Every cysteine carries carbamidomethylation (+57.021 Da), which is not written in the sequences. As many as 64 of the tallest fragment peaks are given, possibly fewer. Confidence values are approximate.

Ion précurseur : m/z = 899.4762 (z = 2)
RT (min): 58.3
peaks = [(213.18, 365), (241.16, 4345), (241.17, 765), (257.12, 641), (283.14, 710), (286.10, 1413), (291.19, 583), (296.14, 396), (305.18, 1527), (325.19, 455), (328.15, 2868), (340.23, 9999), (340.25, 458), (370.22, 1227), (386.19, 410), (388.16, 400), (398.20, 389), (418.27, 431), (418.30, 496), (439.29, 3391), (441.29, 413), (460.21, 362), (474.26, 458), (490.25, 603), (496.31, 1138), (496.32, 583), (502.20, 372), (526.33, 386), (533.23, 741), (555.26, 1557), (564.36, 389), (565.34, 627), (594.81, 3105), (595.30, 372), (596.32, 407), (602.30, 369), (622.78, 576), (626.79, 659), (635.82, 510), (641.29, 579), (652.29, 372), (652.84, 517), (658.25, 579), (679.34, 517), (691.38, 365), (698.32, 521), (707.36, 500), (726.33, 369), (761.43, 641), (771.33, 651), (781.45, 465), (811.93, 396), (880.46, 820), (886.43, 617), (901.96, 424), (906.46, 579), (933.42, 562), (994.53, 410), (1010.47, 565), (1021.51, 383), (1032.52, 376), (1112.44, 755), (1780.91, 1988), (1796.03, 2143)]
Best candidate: [+27.9949]-VLVVGNPANTNCLIASK, probable, 90%
Explained intensity: 43%
Identified fragments:
- b3, 340.23
- b2, 241.16
- b4, 439.29
- y11^2+, 594.81
- y3, 305.18
- b5, 496.31
- NPA internal, 283.14
- b8-NH3, 761.43
- y8, 906.46
- y4, 418.27
- y6, 691.38

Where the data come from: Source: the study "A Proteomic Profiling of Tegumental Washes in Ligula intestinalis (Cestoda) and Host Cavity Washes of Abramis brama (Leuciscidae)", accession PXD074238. Recorded for this sample: extract: PBS wash with protease inhibitors. Cleaved with trypsin. The measurements were made on timsTOF Pro.